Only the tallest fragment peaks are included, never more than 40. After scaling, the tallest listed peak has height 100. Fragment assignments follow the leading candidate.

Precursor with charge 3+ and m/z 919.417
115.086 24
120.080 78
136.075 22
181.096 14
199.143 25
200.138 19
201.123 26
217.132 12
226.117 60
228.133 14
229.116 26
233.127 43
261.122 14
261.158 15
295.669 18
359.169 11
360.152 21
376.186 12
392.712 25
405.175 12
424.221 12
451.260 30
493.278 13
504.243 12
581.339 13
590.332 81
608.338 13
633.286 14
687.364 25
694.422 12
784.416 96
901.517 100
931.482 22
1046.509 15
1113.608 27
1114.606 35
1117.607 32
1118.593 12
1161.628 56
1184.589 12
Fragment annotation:
y6	687.364
y7	784.416
y7^2	392.712
y8	931.482
y9	1046.509
b2	229.116
b3	376.186
b5	504.243
b6	633.286
a2	201.123
internal PFN	359.169
internal PFD	360.152
internal FGAE	405.175
F immonium	120.080
Peptide: DLFGAEPFDPFNC[+57.0215]GAADFPPDIQSK at M+1
Estimated probability: 0.85
Competing matches: another sequence or form, 0.15
PTMs: carbamidomethylation on C13
Chemical formula: C125H175N29O40S
Calculated monoisotopic mass: 2754.2272 Da
Intensity explained: 35%
Protein match: PTB domain-containing engulfment adapter protein 1 (GULP1, Q9UBP9)
Species: Homo sapiens
Neutral mass: 2755.229 Da (M+1 peak)
Order not shown by the fragments: D1-L2, G4-A5, P7-A16, P20-K25

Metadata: In terms of species, the sample is from Homo sapiens. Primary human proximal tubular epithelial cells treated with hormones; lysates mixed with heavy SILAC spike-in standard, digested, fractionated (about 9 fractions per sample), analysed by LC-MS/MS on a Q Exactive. Recorded for this sample: material: primary proximal tubular epithelial cells; method: SILAC spike-in (heavy reference), Q Exactive. Acquired with HCD fragmentation.